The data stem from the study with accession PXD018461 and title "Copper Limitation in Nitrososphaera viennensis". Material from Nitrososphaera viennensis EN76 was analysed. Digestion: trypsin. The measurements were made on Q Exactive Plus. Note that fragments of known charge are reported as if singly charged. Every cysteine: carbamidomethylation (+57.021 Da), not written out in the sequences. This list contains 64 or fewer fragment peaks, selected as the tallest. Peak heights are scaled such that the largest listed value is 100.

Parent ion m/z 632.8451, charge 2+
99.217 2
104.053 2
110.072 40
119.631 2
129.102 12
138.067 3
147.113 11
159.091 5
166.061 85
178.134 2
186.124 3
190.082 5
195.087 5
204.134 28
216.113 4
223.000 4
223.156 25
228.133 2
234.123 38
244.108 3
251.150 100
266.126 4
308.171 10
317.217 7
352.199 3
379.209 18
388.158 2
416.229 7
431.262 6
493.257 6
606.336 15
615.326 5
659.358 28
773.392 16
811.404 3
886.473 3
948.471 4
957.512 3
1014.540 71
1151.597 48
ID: IHGAINPMNLGK [0.99]
PTMs: none | Elemental formula: C55H93N17O15S | Theoretical neutral mass: 1263.6758 Da | Precursor mass error: -0.1 ppm | Intensity explained: 72% | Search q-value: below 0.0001 | Protein match: Putative CPISPR-associated protein Cas7 (cas7-1, A0A060HS64) | Measured neutral mass: 1263.676 Da | Stretches of unproven order: none
What each peak is:
147.113 → y_1
204.134 → y_2
317.217 → y_3
431.262 → y_4
659.358 → y_6
773.392 → y_7
886.473 → y_8
957.512 → y_9
1014.540 → y_10
1151.597 → y_11
251.150 → b_2
308.171 → b_3
379.209 → b_4
606.336 → b_6
352.199 → b_7++
948.471 → b_9
129.102 → y_1-H2O
186.124 → y_2-H2O
223.156 → a_2
195.087 → int. HG
228.133 → int. IN
266.126 → int. HGA
104.053 → Imm-M
110.072 → Imm-H